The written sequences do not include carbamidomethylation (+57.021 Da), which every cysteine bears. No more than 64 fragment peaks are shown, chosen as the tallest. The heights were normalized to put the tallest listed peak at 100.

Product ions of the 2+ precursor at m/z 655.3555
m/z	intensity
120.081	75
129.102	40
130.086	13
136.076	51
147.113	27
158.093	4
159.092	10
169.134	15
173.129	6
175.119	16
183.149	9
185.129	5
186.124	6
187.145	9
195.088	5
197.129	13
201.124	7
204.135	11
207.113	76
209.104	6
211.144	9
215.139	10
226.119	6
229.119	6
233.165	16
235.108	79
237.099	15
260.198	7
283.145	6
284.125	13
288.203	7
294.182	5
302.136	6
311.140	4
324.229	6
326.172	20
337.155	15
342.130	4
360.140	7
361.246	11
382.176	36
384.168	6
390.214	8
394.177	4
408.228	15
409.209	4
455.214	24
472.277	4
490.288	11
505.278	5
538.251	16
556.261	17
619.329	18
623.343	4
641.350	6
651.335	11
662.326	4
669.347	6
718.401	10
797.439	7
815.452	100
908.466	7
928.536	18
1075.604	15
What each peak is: {"147.11": "y1 +K", "260.20": "y2 +L", "361.25": "y3 +T", "490.29": "y4 +E", "619.33": "y5 +E", "718.40": "y6 +V", "815.45": "y7 +P", "408.23": "y7(2+)", "928.54": "y8 +L", "1075.60": "y9 +F", "235.11": "b2 +AY", "382.18": "b3 +F", "129.10": "y1-18", "130.09": "y1-17", "472.28": "y4-18", "797.44": "y7-18", "207.11": "a2", "169.13": "internal PV-28", "183.15": "internal LP-28", "187.15": "internal TL-28", "197.13": "internal PV", "201.12": "internal VE-28", "211.14": "internal LP", "215.14": "internal TL", "229.12": "internal VE", "283.15": "internal YF-28", "311.14": "internal YF", "326.17": "internal PVE", "342.13": "internal EET-18", "360.14": "internal EET", "455.21": "internal PVEE", "556.26": "internal PVEET", "669.35": "internal PVEETL", "120.08": "F immonium", "136.08": "Y immonium"}
First choice: AYFLPVEETLK
Confidence in the match: high, 99%
Elemental formula: C63H96N12O18
Error: -0.1 ppm
Matched intensity: 77%
Taxon: Homo sapiens
Stretches of unproven order: A1-Y2

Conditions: Taxonomy: Homo sapiens. Recorded for this sample: clinical group: histologically normal; time: fetal; material: liver; extract: basic reversed-phase peptide fractionation; method: basic reversed-phase fractionation, LTQ Orbitrap Elite; fraction: 21. Fragmentation | HCD.